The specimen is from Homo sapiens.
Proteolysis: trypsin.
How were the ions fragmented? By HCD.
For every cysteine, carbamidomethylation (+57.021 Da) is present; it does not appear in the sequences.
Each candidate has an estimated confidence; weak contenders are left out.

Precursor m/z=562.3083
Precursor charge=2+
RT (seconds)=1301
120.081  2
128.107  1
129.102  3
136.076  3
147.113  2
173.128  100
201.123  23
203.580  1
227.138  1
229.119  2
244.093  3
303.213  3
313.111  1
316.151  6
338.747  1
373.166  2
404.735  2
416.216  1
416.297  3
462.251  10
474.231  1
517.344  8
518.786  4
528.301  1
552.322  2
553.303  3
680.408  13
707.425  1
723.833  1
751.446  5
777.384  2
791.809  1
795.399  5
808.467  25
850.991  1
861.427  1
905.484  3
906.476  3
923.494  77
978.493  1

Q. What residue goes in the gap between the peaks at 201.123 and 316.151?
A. Peak-to-peak difference 115.028; matches aspartate (D), residue mass 115.027.

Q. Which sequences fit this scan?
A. SIDGAYTIRK, probability 0.99

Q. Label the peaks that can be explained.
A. 129.10: y1-H2O, 136.08: immonium Y, 147.11: y1, 173.13: a2, 201.12: b2, 229.12: ID internal, 244.09: DGA internal, 303.21: y2, 316.15: b3, 404.74: y7^2, 416.30: y3, 462.25: y8^2, 517.34: y4, 553.30: parent-H2O^2, 680.41: y5, 751.45: y6, 808.47: y7, 905.48: y8-H2O, 923.49: y8

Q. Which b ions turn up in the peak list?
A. b2 and b3.

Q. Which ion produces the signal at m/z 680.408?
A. The peak at m/z 680.408 belongs to y5, i.e. the last 5 residues (YTIRK), charge 1+.

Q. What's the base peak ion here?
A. m/z 173.128 = a2; the first 2 residues (SI), charge 1+, minus CO.